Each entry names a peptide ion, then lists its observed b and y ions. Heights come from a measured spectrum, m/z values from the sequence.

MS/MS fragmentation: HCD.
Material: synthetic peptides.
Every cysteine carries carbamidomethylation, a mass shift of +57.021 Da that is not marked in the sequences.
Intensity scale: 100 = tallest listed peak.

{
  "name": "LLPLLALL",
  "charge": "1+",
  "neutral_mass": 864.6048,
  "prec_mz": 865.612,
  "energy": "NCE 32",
  "mz": [227.175,245.186,316.223,324.228,429.307,437.312,550.396,621.433,639.444,734.517],
  "intensity": [13,7,1,100,3,36,14,57,22,7],
  "assignment": ["b2","y2","y3","b3","y4","b4","b5","b6","y6","b7"]
}

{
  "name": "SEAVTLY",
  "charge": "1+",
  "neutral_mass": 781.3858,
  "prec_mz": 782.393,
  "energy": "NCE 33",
  "mz": [182.081,217.082,288.119,295.165,387.187,396.213,488.235,601.319],
  "intensity": [4,43,100,7,12,2,14,2],
  "assignment": ["y1","b2","b3","y2","b4","y3","b5","b6"]
}

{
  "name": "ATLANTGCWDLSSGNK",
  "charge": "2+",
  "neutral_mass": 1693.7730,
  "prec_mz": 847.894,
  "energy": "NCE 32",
  "mz": [147.113,173.092,261.156,286.176,318.177,357.213,405.209,471.256,492.241,533.735,572.304,605.325,612.769,720.352,906.432,1066.462,1123.484,1224.531,1338.574,1409.611,1522.695],
  "intensity": [12,27,11,47,24,18,49,5,81,4,5,54,3,49,50,30,100,57,61,39,7],
  "assignment": ["y1","b2","y2","b3","y3","b4","y4","b5","y5","y9++","b6","y6","y11++","y7","y8","y9","y10","y11","y12","y13","y14"]
}

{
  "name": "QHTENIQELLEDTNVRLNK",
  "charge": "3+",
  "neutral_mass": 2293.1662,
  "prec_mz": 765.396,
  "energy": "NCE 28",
  "mz": [147.113,261.156,266.125,315.208,362.175,372.230,374.240,422.754,426.204,480.267,490.725,530.341,544.788,547.267,601.330,610.258,629.409,657.872,722.394,723.342,743.452,786.423,833.389,842.965,844.500,851.401,899.987,959.527,964.508,980.443,1015.032,1074.538,1088.569,1093.527,1201.654,1314.738,1443.780,1571.839],
  "intensity": [18,14,28,4,10,2,9,24,11,14,32,22,22,13,32,6,11,27,14,25,19,20,10,10,34,8,26,58,31,24,100,8,87,17,41,12,10,2],
  "assignment": ["y1","y2","b2","y5++","b6++","y6++","y3","y7++","b7++","y8++","b8++","y4","y9++","b9++","y10++","b5","y5","y11++","y12++","b6","y6","y13++","b14++","y14++","y7","b7","y15++","y8","y16++","b8","y17++","b18++","y9","b9","y10","y11","y12","y13"]
}

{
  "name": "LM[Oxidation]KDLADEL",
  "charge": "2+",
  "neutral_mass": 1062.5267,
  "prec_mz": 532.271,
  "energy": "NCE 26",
  "mz": [132.102,261.127,261.145,344.689,376.171,389.222,402.202,447.209,466.723,475.729,504.249,560.293,617.333,688.370,803.415,932.439,950.450],
  "intensity": [57,13,11,3,12,3,45,9,99,6,11,3,20,41,100,64,30],
  "assignment": ["y1","b2","y2","b6++","y3","b3","b7++","y4","b8++","y8++","b4","y5","b5","b6","y7","b8","y8"]
}

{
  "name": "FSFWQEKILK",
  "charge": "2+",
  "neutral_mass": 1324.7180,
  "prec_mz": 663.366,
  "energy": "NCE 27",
  "mz": [147.113,235.108,260.197,373.281,382.176,472.782,477.229,501.376,533.771,546.316,568.255,589.832,630.419,696.314,758.477,825.357,944.556,953.452,1066.536,1091.625,1178.657,1179.620],
  "intensity": [42,27,33,12,10,19,2,15,3,100,9,65,23,6,51,8,68,10,31,28,11,28],
  "assignment": ["y1","b2","y2","y3","b3","y7++","b7++","y4","b8++","y8++","b4","y9++","y5","b5","y6","b6","y7","b7","b8","y8","y9","b9"]
}

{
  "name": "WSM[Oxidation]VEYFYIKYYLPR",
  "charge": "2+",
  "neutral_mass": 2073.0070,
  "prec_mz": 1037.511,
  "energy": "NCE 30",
  "mz": [175.119,272.172,385.256,421.154,520.222,548.319,649.265,711.382,777.903,839.477,900.955,944.471,952.561,1115.625,1262.693,1425.757,1554.799,1653.868],
  "intensity": [16,43,23,52,23,27,15,54,16,82,54,21,57,89,87,100,57,29],
  "assignment": ["y1","y2","y3","b3","b4","y4","b5","y5","y11++","y6","y13++","y14++","y7","y8","y9","y10","y11","y12"]
}

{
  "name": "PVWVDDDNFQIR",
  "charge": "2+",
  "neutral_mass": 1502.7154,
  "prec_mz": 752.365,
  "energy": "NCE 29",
  "mz": [175.119,197.128,288.203,383.208,416.262,482.276,561.265,563.330,597.303,654.304,677.373,712.330,792.400,827.357,907.427,1022.454,1121.522,1307.601,1406.670],
  "intensity": [13,79,5,60,6,20,2,7,4,9,22,2,19,2,28,100,72,95,10],
  "assignment": ["y1","b2","y2","b3","y3","b4","y9++","y4","b5","y10++","y5","b6","y6","b7","y7","y8","y9","y10","y11"]
}

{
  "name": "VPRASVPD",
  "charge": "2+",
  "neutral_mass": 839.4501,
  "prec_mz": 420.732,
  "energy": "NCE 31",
  "mz": [197.128,231.098,353.230,511.299,610.367,644.336,741.389],
  "intensity": [1,100,2,30,61,1,9],
  "assignment": ["b2","y2","b3","b5","b6","y6","y7"]
}

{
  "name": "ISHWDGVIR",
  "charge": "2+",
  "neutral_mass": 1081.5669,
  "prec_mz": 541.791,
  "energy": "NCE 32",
  "mz": [175.119,201.123,288.203,338.182,441.733,444.293,485.249,524.262,559.320,639.289,745.399,795.378,882.458,969.490],
  "intensity": [12,6,2,17,100,29,47,5,39,2,88,3,10,6],
  "assignment": ["y1","b2","y2","b3","y7++","y4","y8++","b4","y5","b5","y6","b7","y7","y8"]
}

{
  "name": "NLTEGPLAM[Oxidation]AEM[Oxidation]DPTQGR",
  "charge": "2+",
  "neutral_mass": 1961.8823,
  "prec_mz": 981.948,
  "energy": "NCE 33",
  "mz": [175.119,228.134,232.140,329.182,360.199,461.247,515.246,558.299,619.761,673.326,724.829,753.340,796.420,820.362,868.385,943.455,949.404,1020.441,1167.477,1238.514,1351.598,1448.651,1505.672,1634.715,1735.763],
  "intensity": [8,33,18,12,8,2,5,100,3,10,25,22,5,12,7,2,17,31,27,22,4,13,16,5,3],
  "assignment": ["y1","b2","y2","b3","y3","y4","b5","y5","y11++","y6","y13++","y14++","b8","y7","y16++","b9","y8","y9","y10","y11","y12","y13","y14","y15","y16"]
}

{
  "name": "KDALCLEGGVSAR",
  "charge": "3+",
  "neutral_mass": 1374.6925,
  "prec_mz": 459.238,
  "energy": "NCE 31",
  "mz": [175.119,216.632,244.129,246.156,294.644,315.166,333.188,428.250,432.257,489.278,546.299,588.281,675.342,701.365,788.426,830.408,944.451],
  "intensity": [11,3,5,5,7,4,42,18,9,18,100,45,34,20,5,3,4],
  "assignment": ["y1","y4++","b2","y2","b5++","b3","y3","b4","y4","y5","y6","b5","y7","b6","y8","b7","b9"]
}

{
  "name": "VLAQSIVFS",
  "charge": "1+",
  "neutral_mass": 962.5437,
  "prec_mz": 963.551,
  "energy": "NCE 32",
  "mz": [213.160,253.118,284.197,352.187,412.255,499.287,612.372,711.440],
  "intensity": [97,20,48,3,57,100,63,17],
  "assignment": ["b2","y2","b3","y3","b4","b5","b6","b7"]
}

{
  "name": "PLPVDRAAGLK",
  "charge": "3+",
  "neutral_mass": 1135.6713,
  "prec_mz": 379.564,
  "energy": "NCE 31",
  "mz": [147.113,211.144,260.197,308.197,317.218,365.714,388.255,415.248,459.293,463.775,520.317,615.394,730.421,829.489,926.542],
  "intensity": [22,14,4,2,3,2,1,7,1,100,6,3,9,9,1],
  "assignment": ["y1","b2","y2","b3","y3","y7++","y4","y8++","y5","y9++","y10++","y6","y7","y8","y9"]
}